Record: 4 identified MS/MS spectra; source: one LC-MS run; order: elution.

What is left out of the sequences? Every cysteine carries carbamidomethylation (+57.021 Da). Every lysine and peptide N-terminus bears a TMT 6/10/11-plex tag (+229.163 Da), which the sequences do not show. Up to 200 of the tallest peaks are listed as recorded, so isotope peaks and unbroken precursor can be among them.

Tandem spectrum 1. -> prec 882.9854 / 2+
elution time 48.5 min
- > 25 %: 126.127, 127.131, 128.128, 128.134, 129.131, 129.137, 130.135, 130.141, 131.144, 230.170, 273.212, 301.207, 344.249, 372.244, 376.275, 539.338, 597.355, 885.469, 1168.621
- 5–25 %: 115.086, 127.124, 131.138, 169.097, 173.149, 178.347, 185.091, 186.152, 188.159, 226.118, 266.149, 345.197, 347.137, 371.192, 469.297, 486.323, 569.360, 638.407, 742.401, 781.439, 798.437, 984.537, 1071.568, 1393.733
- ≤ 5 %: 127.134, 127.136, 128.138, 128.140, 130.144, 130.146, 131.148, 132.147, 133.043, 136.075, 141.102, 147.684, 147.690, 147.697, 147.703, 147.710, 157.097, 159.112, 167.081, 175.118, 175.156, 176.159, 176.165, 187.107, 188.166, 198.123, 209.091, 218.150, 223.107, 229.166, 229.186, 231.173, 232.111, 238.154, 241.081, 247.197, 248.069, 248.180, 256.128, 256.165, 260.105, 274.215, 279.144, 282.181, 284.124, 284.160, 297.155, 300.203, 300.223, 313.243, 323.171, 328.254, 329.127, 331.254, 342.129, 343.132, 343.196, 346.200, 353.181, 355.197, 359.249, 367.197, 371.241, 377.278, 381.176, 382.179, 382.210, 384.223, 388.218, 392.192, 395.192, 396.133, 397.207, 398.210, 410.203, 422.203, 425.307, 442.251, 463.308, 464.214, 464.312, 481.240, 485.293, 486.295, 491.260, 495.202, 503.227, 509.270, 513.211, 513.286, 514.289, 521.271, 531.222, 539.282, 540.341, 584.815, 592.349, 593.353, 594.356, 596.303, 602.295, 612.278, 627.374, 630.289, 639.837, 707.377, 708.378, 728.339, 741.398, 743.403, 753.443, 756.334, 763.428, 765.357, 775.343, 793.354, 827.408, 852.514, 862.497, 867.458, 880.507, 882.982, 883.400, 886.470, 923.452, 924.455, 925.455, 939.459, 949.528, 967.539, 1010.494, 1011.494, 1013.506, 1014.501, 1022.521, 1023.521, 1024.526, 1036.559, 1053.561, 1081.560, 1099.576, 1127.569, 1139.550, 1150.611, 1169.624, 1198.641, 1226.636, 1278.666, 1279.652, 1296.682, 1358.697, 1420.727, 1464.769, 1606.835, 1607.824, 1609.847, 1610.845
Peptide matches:
- AAPQPSVSCVYK: near certain, 99%
Elemental formula: C73[13C]8H131N17[15N]2O22S
Mass error: -4.7 ppm
Cleavages seen: 11 of 11
Measured neutral mass: 1763.956 Da
Order taken from the database: none
Explained peaks: 376.275 = y(1) +K; 539.338 = y(2) +Y; 638.407 = y(3) +V; 798.437 = y(4) +C; 885.469 = y(5) +S; 984.537 = y(6) +V; 1071.568 = y(7) +S; 1168.621 = y(8) +P; 584.815 = y(8)(2+); 1296.682 = y(9) +Q; 1393.733 = y(10) +P; 1464.769 = y(11) +A; 301.207 = b(1) +A; 372.244 = b(2) +A; 469.297 = b(3) +P; 597.355 = b(4) +Q; 781.439 = b(6) +PS; 880.507 = b(7) +V; 967.539 = b(8) +S; 1127.569 = b(9) +C; 1226.636 = b(10) +V; 359.249 = y(1)-NH3; 867.458 = y(5)-H2O; 1053.561 = y(7)-H2O; 1150.611 = y(8)-H2O; 1278.666 = y(9)-H2O; 1279.652 = y(9)-NH3; 639.837 = y(9)-H2O(2+); 763.428 = b(6)-H2O; 862.497 = b(7)-H2O; 949.528 = b(8)-H2O; 273.212 = a(1); 344.249 = a(2); 569.360 = a(4); 753.443 = a(6); 852.514 = a(7); 1099.576 = a(9); 1198.641 = a(10); 141.102 = internal-AP-CO; 157.097 = internal-PS-CO; 159.112 = internal-SV-CO; 167.081 = internal-PS-H2O; 169.097 = internal-AP; 185.091 = internal-PS; 187.107 = internal-SV; 198.123 = internal-PQ-CO; 226.118 = internal-PQ; 232.111 = internal-CV-CO; 248.069 = internal-SC; 260.105 = internal-CV; 266.149 = internal-PSV-H2O; 284.160 = internal-PSV; 297.155 = internal-APQ; 323.171 = internal-PQP; 329.127 = internal-VSC-H2O; 347.137 = internal-VSC; 371.192 = internal-PSVS; 410.203 = internal-PQPS; 509.270 = internal-PQPSV; 531.222 = internal-PSVSC; 596.303 = internal-PQPSVS; 630.289 = internal-PSVSCV; 133.043 = imm. C(cam); 136.075 = imm. Y; 230.170 = intact tag; 126.127 = reporter ion; 127.124 = reporter ion; 127.131 = reporter ion; 127.134 = reporter ion; 127.136 = reporter ion; 128.128 = reporter ion; 128.134 = reporter ion; 128.138 = reporter ion; 128.140 = reporter ion; 129.131 = reporter ion; 129.137 = reporter ion; 130.135 = reporter ion; 130.141 = reporter ion; 130.144 = reporter ion; 130.146 = reporter ion; 131.138 = reporter ion; 131.144 = reporter ion; 131.148 = reporter ion; 132.147 = reporter ion iso1; 231.173 = intact tag iso1; 274.215 = a(1) iso1; 377.278 = y(1) iso1; 540.341 = y(2) iso1; 886.470 = y(5) iso1; 1169.624 = y(8) iso1

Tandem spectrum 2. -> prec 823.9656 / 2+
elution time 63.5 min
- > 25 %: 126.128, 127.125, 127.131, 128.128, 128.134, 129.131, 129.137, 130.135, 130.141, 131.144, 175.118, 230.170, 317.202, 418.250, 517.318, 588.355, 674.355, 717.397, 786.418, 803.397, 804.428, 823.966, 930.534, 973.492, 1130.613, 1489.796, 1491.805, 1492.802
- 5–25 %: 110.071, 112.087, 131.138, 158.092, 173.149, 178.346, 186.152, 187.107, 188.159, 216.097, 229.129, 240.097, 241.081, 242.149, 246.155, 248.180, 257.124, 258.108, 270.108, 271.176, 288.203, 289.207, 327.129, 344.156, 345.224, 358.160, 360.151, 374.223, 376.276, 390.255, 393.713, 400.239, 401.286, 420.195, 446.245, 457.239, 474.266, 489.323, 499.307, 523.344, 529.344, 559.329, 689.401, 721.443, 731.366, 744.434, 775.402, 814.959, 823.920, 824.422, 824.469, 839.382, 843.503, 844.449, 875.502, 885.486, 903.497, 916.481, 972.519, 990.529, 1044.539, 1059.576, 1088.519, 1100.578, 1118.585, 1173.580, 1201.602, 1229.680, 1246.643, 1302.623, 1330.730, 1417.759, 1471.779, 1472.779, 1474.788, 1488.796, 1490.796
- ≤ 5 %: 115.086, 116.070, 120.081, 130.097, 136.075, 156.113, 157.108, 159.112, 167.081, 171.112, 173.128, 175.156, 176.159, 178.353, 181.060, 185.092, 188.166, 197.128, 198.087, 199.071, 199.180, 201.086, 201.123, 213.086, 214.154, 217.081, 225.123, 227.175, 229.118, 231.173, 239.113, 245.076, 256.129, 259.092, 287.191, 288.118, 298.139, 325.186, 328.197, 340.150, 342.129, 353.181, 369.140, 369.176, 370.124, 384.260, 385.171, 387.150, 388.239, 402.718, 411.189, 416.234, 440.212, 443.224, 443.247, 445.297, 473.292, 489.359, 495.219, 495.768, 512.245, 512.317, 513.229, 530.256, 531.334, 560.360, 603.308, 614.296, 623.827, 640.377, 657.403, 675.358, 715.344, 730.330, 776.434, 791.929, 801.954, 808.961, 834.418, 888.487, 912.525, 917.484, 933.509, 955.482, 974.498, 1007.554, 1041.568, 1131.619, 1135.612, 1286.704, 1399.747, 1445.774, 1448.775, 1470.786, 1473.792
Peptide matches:
- STVAESVSQQILR: near certain, 99%
Elemental formula: C67[13C]4H124N19[15N]O24
Mass error: -2.1 ppm
Cleavages seen: 12 of 12
Measured neutral mass: 1645.917 Da
Order taken from the database: none
Explained peaks: 175.118 = y(1) +R; 288.203 = y(2) +L; 401.286 = y(3) +I; 529.344 = y(4) +Q; 657.403 = y(5) +Q; 744.434 = y(6) +S; 843.503 = y(7) +V; 930.534 = y(8) +S; 1059.576 = y(9) +E; 1130.613 = y(10) +A; 1229.680 = y(11) +V; 1330.730 = y(12) +T; 317.202 = b(1) +S; 418.250 = b(2) +T; 517.318 = b(3) +V; 588.355 = b(4) +A; 717.397 = b(5) +E; 804.428 = b(6) +S; 903.497 = b(7) +V; 990.529 = b(8) +S; 1118.585 = b(9) +Q; 1246.643 = b(10) +Q; 157.108 = y(1)-H2O; 158.092 = y(1)-NH3; 271.176 = y(2)-NH3; 384.260 = y(3)-NH3; 512.317 = y(4)-NH3; 640.377 = y(5)-NH3; 912.525 = y(8)-H2O; 1041.568 = y(9)-H2O; 400.239 = b(2)-H2O; 499.307 = b(3)-H2O; 786.418 = b(6)-H2O; 885.486 = b(7)-H2O; 972.519 = b(8)-H2O; 1100.578 = b(9)-H2O; 289.207 = a(1); 390.255 = a(2); 489.323 = a(3); 560.360 = a(4); 689.401 = a(5); 776.434 = a(6); 875.502 = a(7); 814.959 = p-H2O(2+); 823.966 = p(2+); 159.112 = internal-SV-CO; 171.112 = internal-VA; 173.128 = internal-TV-CO; 187.107 = internal-SV; 198.087 = internal-SQ-H2O; 199.071 = internal-ES-H2O; 199.180 = internal-IL-CO; 201.086 = internal-AE; 201.123 = internal-TV; 214.154 = internal-QI-CO; 216.097 = internal-SQ; 217.081 = internal-ES; 227.175 = internal-IL; 229.129 = internal-QQ-CO; 242.149 = internal-QI; 257.124 = internal-QQ; 270.108 = internal-AES-H2O; 288.118 = internal-AES; 344.156 = internal-SQQ; 443.224 = internal-VSQQ; 457.239 = internal-SQQI; 112.087 = imm. R-NH3; 230.170 = intact tag; 126.128 = reporter ion; 127.125 = reporter ion; 127.131 = reporter ion; 128.128 = reporter ion; 128.134 = reporter ion; 129.131 = reporter ion; 129.137 = reporter ion; 130.135 = reporter ion; 130.141 = reporter ion; 131.138 = reporter ion; 131.144 = reporter ion; 231.173 = intact tag iso1; 824.469 = p(2+) iso1; 1131.619 = y(10) iso1

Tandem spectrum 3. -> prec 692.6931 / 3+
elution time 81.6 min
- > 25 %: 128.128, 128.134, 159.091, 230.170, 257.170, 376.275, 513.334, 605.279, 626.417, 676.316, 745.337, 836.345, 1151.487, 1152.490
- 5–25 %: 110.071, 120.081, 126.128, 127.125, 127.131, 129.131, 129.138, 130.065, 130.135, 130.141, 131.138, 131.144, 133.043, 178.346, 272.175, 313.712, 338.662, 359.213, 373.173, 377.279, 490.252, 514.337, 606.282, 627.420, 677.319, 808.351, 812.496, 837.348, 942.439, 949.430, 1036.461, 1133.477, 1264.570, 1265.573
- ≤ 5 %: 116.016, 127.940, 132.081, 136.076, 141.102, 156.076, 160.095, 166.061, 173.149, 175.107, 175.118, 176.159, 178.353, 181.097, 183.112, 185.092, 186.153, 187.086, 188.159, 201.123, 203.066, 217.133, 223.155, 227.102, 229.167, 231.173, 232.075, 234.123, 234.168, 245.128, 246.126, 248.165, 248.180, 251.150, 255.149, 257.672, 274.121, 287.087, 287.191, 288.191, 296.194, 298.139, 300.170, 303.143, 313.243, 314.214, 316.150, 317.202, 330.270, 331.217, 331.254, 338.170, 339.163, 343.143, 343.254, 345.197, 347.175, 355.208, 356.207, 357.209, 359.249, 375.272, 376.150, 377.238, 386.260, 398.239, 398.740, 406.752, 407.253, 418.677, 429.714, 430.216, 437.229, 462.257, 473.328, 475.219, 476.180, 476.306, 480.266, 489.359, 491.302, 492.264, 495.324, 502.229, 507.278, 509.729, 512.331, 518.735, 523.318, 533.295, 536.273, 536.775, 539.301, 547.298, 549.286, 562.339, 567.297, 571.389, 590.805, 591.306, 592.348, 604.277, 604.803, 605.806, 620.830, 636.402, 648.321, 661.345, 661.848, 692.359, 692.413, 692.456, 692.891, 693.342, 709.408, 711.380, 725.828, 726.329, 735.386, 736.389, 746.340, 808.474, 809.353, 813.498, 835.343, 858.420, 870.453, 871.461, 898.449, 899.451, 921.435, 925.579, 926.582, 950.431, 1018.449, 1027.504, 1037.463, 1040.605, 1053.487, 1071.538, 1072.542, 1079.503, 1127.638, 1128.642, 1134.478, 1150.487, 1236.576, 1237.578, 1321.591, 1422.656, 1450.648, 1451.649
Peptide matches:
- EMDACLSDIWLHK: near certain, 99%
Elemental formula: C86[13C]8H148N20[15N]2O26S2
Mass error: -0.5 ppm
Cleavages seen: 12 of 12
Measured neutral mass: 2075.057 Da
Order taken from the database: none
Explained peaks: 376.275 = y(1) +K; 513.334 = y(2) +H; 257.170 = y(2)(2+); 626.417 = y(3) +L; 313.712 = y(3)(2+); 812.496 = y(4) +W; 406.752 = y(4)(2+); 925.579 = y(5) +I; 1040.605 = y(6) +D; 1127.638 = y(7) +S; 359.213 = b(1) +E; 490.252 = b(2) +M; 605.279 = b(3) +D; 676.316 = b(4) +A; 836.345 = b(5) +C; 949.430 = b(6) +L; 1036.461 = b(7) +S; 1151.487 = b(8) +D; 1264.570 = b(9) +I; 1450.648 = b(10) +W; 359.249 = y(1)-NH3; 495.324 = y(2)-H2O; 398.239 = y(4)-NH3(2+); 1018.449 = b(7)-H2O; 1133.477 = b(8)-H2O; 331.217 = a(1); 462.257 = a(2); 648.321 = a(4); 808.351 = a(5); 921.435 = a(6); 1236.576 = a(9); 1422.656 = a(10); 183.112 = internal-LS-H2O; 201.123 = internal-LS; 203.066 = internal-SD; 223.155 = internal-LH-CO; 232.075 = internal-AC; 246.126 = internal-CL-CO; 251.150 = internal-LH; 272.175 = internal-IW-CO; 274.121 = internal-CL; 298.139 = internal-LSD-H2O; 300.170 = internal-IW; 316.150 = internal-LSD; 437.229 = internal-WLH; 476.180 = internal-CLSD; 502.229 = internal-SDIW; 110.071 = imm. H; 133.043 = imm. C(cam); 159.091 = imm. W; 230.170 = intact tag; 126.128 = reporter ion; 127.125 = reporter ion; 127.131 = reporter ion; 128.128 = reporter ion; 128.134 = reporter ion; 129.131 = reporter ion; 129.138 = reporter ion; 130.135 = reporter ion; 130.141 = reporter ion; 131.138 = reporter ion; 131.144 = reporter ion; 160.095 = imm. W iso1; 231.173 = intact tag iso1; 257.672 = y(2)(2+) iso1; 314.214 = y(3)(2+) iso1; 377.279 = y(1) iso1; 398.740 = y(4)-NH3(2+) iso1; 407.253 = y(4)(2+) iso1; 514.337 = y(2) iso1; 606.282 = b(3) iso1; 627.420 = y(3) iso1; 677.319 = b(4) iso1; 809.353 = a(5) iso1; 813.498 = y(4) iso1; 837.348 = b(5) iso1; 926.582 = y(5) iso1; 950.431 = b(6) iso1; 1037.463 = b(7) iso1; 1128.642 = y(7) iso1; 1134.478 = b(8)-H2O iso1; 1152.490 = b(8) iso1; 1237.578 = a(9) iso1; 1265.573 = b(9) iso1; 1451.649 = b(10) iso1

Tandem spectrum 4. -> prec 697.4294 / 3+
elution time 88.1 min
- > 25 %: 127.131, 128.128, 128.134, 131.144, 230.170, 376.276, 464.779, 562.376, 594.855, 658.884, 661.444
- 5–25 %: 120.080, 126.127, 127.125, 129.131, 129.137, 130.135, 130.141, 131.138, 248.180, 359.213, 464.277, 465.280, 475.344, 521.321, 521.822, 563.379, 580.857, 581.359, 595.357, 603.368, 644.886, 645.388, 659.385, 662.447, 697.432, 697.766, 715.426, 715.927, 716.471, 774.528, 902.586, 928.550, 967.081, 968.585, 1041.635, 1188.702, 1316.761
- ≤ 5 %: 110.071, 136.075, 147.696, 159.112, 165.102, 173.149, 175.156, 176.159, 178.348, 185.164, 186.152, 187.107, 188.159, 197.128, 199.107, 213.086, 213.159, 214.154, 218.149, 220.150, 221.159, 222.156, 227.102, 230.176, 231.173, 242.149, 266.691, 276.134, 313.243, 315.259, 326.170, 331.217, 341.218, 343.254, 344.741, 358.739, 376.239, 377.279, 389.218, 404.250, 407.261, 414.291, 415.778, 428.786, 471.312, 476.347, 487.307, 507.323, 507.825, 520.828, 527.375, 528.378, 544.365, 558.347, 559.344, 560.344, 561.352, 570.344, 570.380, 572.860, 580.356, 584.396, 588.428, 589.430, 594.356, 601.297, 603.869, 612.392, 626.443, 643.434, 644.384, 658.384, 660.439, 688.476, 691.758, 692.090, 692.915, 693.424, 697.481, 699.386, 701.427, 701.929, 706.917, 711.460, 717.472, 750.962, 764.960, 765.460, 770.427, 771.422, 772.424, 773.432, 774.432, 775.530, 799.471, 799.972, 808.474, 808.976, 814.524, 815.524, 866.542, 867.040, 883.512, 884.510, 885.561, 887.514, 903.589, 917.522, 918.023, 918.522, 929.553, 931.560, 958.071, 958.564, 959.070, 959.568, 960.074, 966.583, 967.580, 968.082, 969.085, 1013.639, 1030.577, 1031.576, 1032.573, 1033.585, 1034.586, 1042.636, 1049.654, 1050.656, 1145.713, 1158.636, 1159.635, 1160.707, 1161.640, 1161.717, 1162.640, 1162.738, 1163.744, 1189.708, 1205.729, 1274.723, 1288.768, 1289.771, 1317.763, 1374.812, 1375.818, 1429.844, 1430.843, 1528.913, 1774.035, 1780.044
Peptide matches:
- EKPDIFQLVSVK: near certain, 99%
Elemental formula: C89[13C]12H167N18[15N]3O25
Mass error: -4.4 ppm
Cleavages seen: 11 of 11
Measured neutral mass: 2089.266 Da
Order taken from the database: none
Explained peaks: 376.276 = y(1) +K; 475.344 = y(2) +V; 562.376 = y(3) +S; 661.444 = y(4) +V; 774.528 = y(5) +L; 902.586 = y(6) +Q; 1049.654 = y(7) +F; 1162.738 = y(8) +I; 1374.812 = y(10) +PD; 866.542 = y(11)(2+) +K; 359.213 = b(1) +E; 716.471 = b(2) +K; 358.739 = b(2)(2+); 407.261 = b(3)(2+) +P; 928.550 = b(4) +D; 464.779 = b(4)(2+); 1041.635 = b(5) +I; 521.321 = b(5)(2+); 1188.702 = b(6) +F; 594.855 = b(6)(2+); 1316.761 = b(7) +Q; 658.884 = b(7)(2+); 1429.844 = b(8) +L; 715.426 = b(8)(2+); 1528.913 = b(9) +V; 764.960 = b(9)(2+); 808.474 = b(10)(2+) +S; 544.365 = y(3)-H2O; 643.434 = y(4)-H2O; 885.561 = y(6)-NH3; 1145.713 = y(8)-NH3; 706.917 = b(8)-NH3(2+); 799.471 = b(10)-H2O(2+); 331.217 = a(1); 688.476 = a(2); 1013.639 = a(5); 1160.707 = a(6); 1288.768 = a(7); 691.758 = p-NH3(3+); 697.432 = p(3+); 159.112 = internal-VS-CO; 185.164 = internal-LV-CO; 187.107 = internal-VS; 213.086 = internal-PD; 213.159 = internal-LV; 214.154 = internal-QL-CO; 242.149 = internal-QL; 276.134 = internal-FQ; 326.170 = internal-PDI; 341.218 = internal-QLV; 389.218 = internal-IFQ; 570.344 = internal-KPD; 601.297 = internal-PDIFQ; 120.080 = imm. F; 230.170 = intact tag; 126.127 = reporter ion; 127.125 = reporter ion; 127.131 = reporter ion; 128.128 = reporter ion; 128.134 = reporter ion; 129.131 = reporter ion; 129.137 = reporter ion; 130.135 = reporter ion; 130.141 = reporter ion; 131.138 = reporter ion; 131.144 = reporter ion; 231.173 = intact tag iso1; 377.279 = y(1) iso1; 465.280 = b(4)(2+) iso1; 476.347 = y(2) iso1; 521.822 = b(5)(2+) iso1; 563.379 = y(3) iso1; 595.357 = b(6)(2+) iso1; 659.385 = b(7)(2+) iso1; 662.447 = y(4) iso1; 692.090 = p-NH3(3+) iso1; 697.766 = p(3+) iso1; 715.927 = b(8)(2+) iso1; 717.472 = b(2) iso1; 765.460 = b(9)(2+) iso1; 775.530 = y(5) iso1; 799.972 = b(10)-H2O(2+) iso1; 808.976 = b(10)(2+) iso1; 867.040 = y(11)(2+) iso1; 903.589 = y(6) iso1; 929.553 = b(4) iso1; 1042.636 = b(5) iso1; 1050.656 = y(7) iso1; 1161.717 = a(6) iso1; 1163.744 = y(8) iso1; 1189.708 = b(6) iso1; 1289.771 = a(7) iso1; 1317.763 = b(7) iso1; 1375.818 = y(10) iso1; 1430.843 = b(8) iso1

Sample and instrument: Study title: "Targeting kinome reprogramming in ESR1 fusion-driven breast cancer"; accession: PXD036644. The study covers Homo sapiens and Mus musculus. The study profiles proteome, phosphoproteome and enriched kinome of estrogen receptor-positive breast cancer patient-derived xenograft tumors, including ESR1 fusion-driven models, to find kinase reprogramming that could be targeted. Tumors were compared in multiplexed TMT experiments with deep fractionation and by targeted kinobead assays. Protease for the digest: trypsin. Fragmentation by HCD; spectra measured on LTQ Orbitrap.